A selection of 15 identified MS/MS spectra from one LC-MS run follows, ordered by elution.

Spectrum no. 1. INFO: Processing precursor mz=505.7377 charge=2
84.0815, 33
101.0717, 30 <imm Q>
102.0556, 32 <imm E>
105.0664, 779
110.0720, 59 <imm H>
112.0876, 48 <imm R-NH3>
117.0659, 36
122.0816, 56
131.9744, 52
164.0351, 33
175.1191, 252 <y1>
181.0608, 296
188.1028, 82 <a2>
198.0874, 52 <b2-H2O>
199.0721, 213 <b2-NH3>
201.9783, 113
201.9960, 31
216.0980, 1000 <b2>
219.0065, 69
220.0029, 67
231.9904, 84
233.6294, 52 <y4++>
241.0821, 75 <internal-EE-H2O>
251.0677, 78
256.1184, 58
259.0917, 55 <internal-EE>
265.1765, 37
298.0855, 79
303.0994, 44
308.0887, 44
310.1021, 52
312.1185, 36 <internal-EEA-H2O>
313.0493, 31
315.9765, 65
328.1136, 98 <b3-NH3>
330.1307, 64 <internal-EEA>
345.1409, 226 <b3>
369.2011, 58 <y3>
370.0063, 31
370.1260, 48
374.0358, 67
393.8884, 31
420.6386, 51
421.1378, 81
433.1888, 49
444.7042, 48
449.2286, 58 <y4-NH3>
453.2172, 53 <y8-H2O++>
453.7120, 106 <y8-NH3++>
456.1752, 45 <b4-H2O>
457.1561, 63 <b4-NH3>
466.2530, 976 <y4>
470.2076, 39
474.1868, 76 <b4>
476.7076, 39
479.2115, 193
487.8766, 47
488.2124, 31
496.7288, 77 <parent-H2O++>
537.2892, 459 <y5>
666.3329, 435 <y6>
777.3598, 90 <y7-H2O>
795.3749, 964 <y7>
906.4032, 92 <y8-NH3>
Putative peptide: SQEEAPGHR
Reliability: confident
Mods: none
Bond coverage: 6 of 8
Observed mass: 1009.461 Da
Residues the ladder does not order: S1-Q2, G7-H8

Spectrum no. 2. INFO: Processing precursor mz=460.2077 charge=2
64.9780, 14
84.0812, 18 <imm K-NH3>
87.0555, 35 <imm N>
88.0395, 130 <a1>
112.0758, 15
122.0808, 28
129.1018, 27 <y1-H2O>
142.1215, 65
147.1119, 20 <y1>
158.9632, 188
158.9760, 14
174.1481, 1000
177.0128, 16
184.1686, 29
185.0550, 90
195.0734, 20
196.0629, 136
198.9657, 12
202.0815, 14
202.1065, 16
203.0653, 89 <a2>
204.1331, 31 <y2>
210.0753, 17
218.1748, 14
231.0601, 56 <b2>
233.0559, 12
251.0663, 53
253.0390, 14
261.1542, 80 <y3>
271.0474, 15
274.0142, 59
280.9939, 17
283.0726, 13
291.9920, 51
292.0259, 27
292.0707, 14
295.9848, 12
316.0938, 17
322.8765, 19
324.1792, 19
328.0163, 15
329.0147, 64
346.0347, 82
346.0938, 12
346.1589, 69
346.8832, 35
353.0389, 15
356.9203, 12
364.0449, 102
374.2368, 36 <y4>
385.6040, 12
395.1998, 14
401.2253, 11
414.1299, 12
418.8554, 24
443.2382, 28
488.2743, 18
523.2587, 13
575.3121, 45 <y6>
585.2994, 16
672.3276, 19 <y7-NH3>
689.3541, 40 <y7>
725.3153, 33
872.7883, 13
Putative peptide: DDNSNLGGK
Reliability: confident
Mods: none
Bond coverage: 6 of 8
Observed mass: 918.401 Da
Residues the ladder does not order: S4-N5

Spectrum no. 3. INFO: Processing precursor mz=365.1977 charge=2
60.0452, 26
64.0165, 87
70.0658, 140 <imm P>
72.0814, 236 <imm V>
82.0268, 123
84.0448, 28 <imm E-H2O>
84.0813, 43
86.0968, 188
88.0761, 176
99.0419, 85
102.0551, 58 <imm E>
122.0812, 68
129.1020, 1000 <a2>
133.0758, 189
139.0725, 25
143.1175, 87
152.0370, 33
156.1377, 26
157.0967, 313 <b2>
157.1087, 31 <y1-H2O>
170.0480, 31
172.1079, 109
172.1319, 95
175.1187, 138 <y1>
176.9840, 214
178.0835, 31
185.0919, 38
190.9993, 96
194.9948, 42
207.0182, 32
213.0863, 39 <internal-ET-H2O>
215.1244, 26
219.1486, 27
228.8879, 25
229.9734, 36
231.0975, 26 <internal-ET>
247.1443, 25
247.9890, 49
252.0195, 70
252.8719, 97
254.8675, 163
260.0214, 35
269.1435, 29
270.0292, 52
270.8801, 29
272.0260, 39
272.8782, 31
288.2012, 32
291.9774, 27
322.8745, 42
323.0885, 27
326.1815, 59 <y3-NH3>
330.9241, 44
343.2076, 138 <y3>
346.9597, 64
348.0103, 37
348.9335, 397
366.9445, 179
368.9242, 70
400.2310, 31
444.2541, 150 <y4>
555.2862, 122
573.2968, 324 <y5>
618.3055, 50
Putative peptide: GVETPAR
Reliability: fairly confident
Mods: none
Bond coverage: 4 of 6
Observed mass: 728.381 Da
Residues the ladder does not order: G1-V2, P5-A6

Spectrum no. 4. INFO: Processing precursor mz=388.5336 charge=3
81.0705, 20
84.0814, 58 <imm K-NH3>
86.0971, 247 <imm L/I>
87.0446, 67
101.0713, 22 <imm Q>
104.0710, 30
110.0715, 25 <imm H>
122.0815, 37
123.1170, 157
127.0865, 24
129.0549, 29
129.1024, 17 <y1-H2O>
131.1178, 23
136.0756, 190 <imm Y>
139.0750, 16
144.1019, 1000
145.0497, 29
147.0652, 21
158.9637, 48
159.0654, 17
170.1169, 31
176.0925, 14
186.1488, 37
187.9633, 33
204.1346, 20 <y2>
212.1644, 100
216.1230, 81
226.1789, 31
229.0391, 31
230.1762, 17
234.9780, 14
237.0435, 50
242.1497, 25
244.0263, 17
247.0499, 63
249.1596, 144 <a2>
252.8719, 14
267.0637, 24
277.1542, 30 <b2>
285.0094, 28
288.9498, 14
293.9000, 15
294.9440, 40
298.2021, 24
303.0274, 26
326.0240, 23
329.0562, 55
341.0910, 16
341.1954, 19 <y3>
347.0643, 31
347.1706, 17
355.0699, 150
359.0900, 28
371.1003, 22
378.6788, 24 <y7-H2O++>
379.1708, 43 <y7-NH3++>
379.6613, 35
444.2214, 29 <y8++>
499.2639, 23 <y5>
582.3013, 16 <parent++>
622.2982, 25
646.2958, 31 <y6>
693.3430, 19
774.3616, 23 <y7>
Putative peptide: LYLQM[+15.9949]SAHGK
Reliability: confident
Mods: oxidation on M5
Bond coverage: 6 of 9
Observed mass: 1162.579 Da
Residues the ladder does not order: L1-Y2, S6-A7, G9-K10

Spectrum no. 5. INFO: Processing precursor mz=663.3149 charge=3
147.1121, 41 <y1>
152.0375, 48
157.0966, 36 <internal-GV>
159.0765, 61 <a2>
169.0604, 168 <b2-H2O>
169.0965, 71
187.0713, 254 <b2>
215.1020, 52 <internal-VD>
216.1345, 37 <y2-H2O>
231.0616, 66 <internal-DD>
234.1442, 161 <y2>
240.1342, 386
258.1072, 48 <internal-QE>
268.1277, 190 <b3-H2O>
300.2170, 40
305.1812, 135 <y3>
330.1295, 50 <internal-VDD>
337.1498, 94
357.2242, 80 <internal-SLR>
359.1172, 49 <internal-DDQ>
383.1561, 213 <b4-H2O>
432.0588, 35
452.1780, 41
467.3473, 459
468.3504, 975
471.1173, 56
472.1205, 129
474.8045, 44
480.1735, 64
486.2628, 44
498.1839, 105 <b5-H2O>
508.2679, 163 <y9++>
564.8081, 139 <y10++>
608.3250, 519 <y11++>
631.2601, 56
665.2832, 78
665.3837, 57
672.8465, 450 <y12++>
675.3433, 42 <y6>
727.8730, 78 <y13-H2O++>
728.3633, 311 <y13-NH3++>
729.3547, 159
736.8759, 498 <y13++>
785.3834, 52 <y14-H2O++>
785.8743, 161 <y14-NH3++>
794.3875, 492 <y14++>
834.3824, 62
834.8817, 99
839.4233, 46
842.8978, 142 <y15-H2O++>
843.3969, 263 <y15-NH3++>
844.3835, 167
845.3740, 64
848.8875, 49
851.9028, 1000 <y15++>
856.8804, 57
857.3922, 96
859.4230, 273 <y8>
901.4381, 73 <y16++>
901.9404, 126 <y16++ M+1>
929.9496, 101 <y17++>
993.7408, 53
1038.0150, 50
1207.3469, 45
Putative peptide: EGVDDQESLRPSNQQASK
Reliability: confident
Mods: none
Bond coverage: 14 of 17
Observed mass: 1986.923 Da
Residues the ladder does not order: P11-S12, N13-Q15

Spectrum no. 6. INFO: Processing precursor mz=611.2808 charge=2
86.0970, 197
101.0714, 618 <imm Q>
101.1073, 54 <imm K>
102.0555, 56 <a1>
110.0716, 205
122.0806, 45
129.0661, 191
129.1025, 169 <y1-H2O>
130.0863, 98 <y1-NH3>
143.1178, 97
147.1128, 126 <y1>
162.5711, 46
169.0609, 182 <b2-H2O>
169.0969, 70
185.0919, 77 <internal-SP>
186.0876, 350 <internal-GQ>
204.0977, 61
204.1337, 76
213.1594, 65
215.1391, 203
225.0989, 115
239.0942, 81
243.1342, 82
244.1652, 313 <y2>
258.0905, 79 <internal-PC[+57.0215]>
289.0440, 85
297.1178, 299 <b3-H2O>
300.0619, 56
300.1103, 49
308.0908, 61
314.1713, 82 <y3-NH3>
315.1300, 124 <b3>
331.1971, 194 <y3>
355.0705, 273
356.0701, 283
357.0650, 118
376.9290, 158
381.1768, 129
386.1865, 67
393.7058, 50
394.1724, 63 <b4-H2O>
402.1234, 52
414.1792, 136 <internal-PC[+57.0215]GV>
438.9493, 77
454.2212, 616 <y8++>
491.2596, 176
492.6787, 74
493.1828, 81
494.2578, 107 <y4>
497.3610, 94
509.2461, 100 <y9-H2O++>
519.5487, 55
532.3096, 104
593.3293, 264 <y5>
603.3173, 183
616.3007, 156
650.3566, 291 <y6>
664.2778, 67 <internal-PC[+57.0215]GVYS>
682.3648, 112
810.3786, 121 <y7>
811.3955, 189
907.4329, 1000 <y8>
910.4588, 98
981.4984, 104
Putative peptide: EGQPC[+57.0215]GVYSPK
Reliability: confident
Mods: carbamidomethylation on C5
Bond coverage: 8 of 10
Observed mass: 1220.547 Da
Residues the ladder does not order: E1-Q3

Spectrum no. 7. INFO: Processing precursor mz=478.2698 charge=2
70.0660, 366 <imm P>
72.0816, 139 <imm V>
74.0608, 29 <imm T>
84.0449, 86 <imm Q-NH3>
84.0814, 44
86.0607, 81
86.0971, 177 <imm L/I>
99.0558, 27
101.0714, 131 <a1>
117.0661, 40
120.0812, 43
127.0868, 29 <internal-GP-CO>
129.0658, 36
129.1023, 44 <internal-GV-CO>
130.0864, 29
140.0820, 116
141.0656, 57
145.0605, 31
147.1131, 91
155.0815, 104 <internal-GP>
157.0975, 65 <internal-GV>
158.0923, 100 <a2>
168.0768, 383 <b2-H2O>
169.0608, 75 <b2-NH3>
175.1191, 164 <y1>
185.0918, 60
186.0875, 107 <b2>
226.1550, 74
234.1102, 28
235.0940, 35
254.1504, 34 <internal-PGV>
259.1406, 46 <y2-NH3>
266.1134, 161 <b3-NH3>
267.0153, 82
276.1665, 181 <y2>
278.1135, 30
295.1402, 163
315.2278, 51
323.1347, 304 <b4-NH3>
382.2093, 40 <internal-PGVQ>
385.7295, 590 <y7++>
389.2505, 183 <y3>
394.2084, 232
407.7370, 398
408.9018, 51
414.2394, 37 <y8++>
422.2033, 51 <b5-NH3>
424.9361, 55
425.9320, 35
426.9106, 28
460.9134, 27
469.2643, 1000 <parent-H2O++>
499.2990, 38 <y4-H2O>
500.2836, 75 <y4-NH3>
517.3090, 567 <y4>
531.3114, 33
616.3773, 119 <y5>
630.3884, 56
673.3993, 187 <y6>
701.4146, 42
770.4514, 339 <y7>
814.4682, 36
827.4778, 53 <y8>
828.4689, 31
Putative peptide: QGPGVQITR
Reliability: confident
Mods: none
Bond coverage: 8 of 8
Observed mass: 954.525 Da
Residues the ladder does not order: none

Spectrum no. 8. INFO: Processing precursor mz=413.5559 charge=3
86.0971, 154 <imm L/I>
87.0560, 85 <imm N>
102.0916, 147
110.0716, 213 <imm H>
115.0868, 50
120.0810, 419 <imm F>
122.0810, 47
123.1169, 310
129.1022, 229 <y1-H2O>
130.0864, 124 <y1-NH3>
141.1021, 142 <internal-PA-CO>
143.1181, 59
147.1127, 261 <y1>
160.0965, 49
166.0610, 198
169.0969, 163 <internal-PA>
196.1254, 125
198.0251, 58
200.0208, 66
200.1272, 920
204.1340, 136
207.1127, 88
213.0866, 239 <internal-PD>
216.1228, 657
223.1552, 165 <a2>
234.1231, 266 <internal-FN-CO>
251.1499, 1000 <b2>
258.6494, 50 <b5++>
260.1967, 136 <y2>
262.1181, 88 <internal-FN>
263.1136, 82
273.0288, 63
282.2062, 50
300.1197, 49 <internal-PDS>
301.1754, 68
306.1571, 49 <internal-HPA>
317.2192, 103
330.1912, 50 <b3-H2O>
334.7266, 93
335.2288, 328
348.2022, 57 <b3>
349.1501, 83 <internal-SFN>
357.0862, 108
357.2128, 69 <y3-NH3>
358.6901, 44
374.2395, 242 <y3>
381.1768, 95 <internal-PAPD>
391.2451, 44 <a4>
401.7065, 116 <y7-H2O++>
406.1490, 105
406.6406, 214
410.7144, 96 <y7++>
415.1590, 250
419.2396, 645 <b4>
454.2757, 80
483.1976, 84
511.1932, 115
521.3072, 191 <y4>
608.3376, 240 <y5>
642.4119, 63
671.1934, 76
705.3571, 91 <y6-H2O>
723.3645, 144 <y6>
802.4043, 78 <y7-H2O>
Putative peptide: LHPAPDSFNLK
Reliability: confident
Mods: none
Bond coverage: 9 of 10
Observed mass: 1237.646 Da
Residues the ladder does not order: L1-H2

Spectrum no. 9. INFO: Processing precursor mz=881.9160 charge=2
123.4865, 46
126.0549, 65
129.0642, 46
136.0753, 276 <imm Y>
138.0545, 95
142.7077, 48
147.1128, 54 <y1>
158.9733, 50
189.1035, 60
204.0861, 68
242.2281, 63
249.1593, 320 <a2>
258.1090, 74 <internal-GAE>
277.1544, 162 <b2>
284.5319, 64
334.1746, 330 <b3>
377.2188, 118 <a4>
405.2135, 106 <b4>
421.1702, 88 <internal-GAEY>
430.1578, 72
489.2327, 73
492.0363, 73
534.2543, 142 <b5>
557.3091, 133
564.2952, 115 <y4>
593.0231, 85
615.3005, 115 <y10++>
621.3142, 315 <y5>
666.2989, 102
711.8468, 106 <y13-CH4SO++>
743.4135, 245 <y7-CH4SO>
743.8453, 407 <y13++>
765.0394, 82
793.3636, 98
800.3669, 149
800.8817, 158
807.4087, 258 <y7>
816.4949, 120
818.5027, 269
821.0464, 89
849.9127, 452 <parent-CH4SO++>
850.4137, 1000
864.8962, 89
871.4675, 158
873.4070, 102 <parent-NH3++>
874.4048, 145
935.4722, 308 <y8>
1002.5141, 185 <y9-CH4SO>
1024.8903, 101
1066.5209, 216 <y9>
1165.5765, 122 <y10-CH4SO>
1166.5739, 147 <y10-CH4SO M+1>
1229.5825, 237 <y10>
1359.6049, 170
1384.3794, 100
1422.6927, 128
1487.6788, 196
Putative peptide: YLGAEYMQSVGNM[+15.9949]RK
Reliability: confident
Mods: oxidation on M13
Bond coverage: 10 of 14
Observed mass: 1761.817 Da
Residues the ladder does not order: Y1-L2, S9-V10, N12-R14

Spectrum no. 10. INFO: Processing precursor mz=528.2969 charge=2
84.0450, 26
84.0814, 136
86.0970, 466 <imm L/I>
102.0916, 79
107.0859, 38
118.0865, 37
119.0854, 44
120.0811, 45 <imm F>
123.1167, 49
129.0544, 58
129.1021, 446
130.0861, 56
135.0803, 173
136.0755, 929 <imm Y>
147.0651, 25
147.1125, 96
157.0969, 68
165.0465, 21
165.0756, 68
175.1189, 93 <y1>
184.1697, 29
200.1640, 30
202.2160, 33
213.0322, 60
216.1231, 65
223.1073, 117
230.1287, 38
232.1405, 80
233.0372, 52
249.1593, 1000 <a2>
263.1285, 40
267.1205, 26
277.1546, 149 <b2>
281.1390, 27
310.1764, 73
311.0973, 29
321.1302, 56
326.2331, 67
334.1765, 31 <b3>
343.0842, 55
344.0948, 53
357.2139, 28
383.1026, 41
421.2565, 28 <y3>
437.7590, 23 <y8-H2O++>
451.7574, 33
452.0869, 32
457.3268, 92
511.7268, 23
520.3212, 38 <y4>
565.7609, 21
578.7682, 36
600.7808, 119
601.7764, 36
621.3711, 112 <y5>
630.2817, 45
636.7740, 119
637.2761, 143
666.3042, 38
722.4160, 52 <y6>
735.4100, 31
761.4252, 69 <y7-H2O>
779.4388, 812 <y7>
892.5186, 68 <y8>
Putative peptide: YIGTTVFVR
Reliability: confident
Mods: none
Bond coverage: 7 of 8
Observed mass: 1054.579 Da
Residues the ladder does not order: F7-V8

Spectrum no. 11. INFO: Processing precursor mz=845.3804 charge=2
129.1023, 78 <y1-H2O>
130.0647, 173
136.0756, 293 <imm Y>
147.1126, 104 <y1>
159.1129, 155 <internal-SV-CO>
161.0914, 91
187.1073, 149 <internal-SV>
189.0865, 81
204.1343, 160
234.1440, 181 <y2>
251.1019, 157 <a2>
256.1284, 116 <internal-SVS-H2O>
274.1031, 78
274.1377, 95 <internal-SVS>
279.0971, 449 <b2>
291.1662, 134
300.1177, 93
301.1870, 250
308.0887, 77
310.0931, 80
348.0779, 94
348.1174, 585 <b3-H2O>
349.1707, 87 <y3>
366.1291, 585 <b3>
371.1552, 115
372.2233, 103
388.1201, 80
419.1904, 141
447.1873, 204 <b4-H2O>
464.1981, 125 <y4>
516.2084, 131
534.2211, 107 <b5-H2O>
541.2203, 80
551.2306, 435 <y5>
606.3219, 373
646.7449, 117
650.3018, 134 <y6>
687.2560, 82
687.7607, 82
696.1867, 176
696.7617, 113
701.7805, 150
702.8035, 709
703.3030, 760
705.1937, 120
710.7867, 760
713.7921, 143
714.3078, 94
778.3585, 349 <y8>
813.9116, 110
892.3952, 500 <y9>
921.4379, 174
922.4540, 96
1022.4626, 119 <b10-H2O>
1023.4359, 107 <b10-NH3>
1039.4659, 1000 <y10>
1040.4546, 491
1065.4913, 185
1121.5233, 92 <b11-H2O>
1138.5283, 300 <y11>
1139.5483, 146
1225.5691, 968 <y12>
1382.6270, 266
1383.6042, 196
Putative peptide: YDSVSVFNGAVSDDSK
Reliability: confident
Mods: none
Bond coverage: 13 of 15
Observed mass: 1688.746 Da
Residues the ladder does not order: Y1-D2, G9-A10

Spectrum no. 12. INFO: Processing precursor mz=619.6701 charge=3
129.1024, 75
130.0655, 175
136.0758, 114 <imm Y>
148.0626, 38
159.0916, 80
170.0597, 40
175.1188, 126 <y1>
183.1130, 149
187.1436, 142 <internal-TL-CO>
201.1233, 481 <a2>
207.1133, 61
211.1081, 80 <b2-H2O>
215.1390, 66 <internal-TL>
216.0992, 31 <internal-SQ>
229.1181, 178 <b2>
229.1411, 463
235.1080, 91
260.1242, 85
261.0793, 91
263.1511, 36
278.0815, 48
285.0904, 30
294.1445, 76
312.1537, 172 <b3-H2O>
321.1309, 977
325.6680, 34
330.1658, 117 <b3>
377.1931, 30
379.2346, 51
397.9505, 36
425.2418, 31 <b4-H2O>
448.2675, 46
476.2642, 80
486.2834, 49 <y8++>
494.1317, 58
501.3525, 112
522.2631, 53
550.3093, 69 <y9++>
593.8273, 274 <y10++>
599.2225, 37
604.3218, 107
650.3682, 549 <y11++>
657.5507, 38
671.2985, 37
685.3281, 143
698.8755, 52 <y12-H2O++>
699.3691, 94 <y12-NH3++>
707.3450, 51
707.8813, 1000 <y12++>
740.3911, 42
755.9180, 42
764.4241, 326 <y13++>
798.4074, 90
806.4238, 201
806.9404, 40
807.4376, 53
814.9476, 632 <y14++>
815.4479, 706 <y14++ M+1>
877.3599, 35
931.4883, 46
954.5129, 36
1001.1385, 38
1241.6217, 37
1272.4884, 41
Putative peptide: EVTLDLSQYHAVAVRR
Reliability: confident
Mods: none
Bond coverage: 8 of 15
Observed mass: 1855.988 Da
Residues the ladder does not order: E1-V2, Y9-R15

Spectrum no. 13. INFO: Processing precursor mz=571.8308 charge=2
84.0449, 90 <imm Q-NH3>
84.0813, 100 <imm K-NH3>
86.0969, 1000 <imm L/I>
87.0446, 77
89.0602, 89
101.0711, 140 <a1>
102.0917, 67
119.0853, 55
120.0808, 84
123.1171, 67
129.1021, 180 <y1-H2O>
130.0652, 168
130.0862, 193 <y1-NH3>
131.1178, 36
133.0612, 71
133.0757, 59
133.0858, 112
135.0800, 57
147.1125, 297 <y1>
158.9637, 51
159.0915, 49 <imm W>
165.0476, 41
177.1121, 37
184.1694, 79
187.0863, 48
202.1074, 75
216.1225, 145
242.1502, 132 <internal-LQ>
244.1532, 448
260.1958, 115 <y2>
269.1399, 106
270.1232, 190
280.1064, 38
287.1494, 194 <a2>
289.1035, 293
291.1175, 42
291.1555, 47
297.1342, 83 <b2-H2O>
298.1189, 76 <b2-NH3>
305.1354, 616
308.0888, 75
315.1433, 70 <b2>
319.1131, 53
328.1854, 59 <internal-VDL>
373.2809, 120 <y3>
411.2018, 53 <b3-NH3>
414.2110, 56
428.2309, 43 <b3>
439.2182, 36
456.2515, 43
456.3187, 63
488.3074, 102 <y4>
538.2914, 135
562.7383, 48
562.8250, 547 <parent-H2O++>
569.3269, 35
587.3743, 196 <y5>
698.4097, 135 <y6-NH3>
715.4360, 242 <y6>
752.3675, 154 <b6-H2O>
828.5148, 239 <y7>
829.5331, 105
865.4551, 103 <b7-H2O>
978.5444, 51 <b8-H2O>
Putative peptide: QWLQVDLLK
Reliability: confident
Mods: none
Bond coverage: 7 of 8
Observed mass: 1141.647 Da
Residues the ladder does not order: Q1-W2

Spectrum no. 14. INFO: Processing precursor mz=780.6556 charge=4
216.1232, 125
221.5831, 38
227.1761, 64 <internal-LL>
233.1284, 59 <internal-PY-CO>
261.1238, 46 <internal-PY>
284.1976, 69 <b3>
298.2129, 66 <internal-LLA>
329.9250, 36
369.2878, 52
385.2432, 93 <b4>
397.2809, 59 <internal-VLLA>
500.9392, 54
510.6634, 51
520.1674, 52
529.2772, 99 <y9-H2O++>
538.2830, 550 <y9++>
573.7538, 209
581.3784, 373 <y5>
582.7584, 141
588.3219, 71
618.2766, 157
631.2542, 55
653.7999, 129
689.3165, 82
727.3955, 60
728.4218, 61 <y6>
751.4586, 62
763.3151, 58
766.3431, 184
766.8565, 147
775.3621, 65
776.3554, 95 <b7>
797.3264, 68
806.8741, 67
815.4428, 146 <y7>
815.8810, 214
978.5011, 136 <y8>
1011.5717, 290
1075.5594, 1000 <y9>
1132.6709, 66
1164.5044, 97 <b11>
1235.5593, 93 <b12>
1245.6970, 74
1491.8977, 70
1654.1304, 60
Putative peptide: AVLTM[+15.9949]DETGTEAAAATVLLAVPYSM[+15.9949]PPIVR
Reliability: fairly confident
Mods: oxidation on M5 and oxidation on M25
Bond coverage: 10 of 29
Observed mass: 3118.593 Da
Residues the ladder does not order: A1-L3, M5-E7, T8-E11, A13-V21, P26-R30

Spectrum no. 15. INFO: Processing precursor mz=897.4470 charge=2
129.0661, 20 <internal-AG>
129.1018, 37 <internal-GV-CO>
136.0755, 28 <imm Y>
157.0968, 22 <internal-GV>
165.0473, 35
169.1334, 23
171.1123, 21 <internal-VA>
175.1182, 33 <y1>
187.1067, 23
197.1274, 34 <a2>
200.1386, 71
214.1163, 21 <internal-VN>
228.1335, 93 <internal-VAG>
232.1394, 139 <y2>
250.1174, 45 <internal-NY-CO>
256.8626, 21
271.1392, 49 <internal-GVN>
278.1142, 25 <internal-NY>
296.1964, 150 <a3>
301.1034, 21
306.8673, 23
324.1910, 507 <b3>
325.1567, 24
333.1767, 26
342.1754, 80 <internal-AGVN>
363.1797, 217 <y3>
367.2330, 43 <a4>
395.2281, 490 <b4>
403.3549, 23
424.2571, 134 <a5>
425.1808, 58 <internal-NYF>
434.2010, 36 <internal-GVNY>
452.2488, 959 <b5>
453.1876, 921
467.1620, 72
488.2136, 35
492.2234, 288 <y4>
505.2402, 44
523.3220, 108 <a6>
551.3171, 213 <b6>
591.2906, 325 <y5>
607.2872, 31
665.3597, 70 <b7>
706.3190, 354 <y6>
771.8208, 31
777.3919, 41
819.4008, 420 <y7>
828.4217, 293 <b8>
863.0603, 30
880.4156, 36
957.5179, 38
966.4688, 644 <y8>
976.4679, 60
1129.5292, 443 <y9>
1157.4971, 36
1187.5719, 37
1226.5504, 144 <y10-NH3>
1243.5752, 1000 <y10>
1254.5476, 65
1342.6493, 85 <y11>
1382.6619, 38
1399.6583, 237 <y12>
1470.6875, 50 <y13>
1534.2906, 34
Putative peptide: [-17.0265]-QLVAGVNYFLDVEMGR
Reliability: confident
Mods: cyclisation to pyroglutamate on the N-terminus
Bond coverage: 13 of 15
Observed mass: 1792.879 Da
Residues the ladder does not order: Q1-V3

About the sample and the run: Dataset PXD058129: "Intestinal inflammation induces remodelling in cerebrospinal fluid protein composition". Taxonomy: Mus musculus. CSF (20 µL) enriched with PreOmics ENRICH-iST kit, trypsin digestion, desalting; EASY-nLC 1000 C18 column, 100 min gradient, Q Exactive data-dependent acquisition, label-free. Recorded for this sample: material: cerebrospinal fluid; extract: ENRICH-iST bead enrichment. The protease used was trypsin. Spectrometer: Q Exactive.